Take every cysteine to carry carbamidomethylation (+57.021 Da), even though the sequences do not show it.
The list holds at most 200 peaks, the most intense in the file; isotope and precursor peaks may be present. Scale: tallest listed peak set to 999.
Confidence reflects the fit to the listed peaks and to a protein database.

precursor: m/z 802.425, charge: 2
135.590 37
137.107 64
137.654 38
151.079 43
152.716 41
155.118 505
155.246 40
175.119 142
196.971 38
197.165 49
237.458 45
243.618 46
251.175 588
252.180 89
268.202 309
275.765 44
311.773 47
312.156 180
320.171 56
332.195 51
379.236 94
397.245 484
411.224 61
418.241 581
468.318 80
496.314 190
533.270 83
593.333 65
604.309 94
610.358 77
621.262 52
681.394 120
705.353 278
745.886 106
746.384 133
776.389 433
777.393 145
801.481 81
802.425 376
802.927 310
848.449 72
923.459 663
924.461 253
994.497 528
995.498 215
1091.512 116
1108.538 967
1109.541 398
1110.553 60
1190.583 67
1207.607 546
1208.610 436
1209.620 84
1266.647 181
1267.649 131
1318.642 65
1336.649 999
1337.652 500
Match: [+26.0157]-LKEVNAFATADGSVR - good
Mods: an acetaldehyde adduct on the N-terminus
Calculated mass: 1602.8366 Da
Explained intensity: 83%
Backbone bonds with an ion: 11 of 14
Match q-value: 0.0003
Protein match: Peptidase subfamily M48-like protein (Fjoh_0225, A5FNF7)
Protein positions: 98-112
Species: Flavobacterium johnsoniae
Matched peaks: 175.119 y1, 418.241 y4, 533.270 y5, 604.309 y6, 705.353 y7, 776.389 y8, 923.459 y9, 994.497 y10, 1108.538 y11, 1207.607 y12, 1336.649 y13, 268.202 b2, 397.245 b3, 496.314 b4, 610.358 b5, 681.394 b6, 1091.512 y11-NH3, 1190.583 y12-NH3, 1318.642 y13-H2O, 251.175 b2-NH3, 379.236 b3-H2O, 593.333 b5-NH3, 468.318 a4, 802.425 precursor²⁺, 252.180 b2-NH3+i, 777.393 y8+i, 802.927 precursor²⁺+i, 924.461 y9+i, 995.498 y10+i, 1109.541 y11+i, 1110.553 y11+2i, 1208.610 y12+i, 1209.620 y12+2i, 1337.652 y13+i

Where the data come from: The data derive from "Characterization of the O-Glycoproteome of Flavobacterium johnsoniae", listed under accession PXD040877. organism=Flavobacterium johnsoniae UW101. Recorded for this sample: strain: UW101; extract: SDS-PAGE gel bands, trypsin digest. Proteins were digested with trypsin. Acquisition instrument: Orbitrap Fusion Lumos.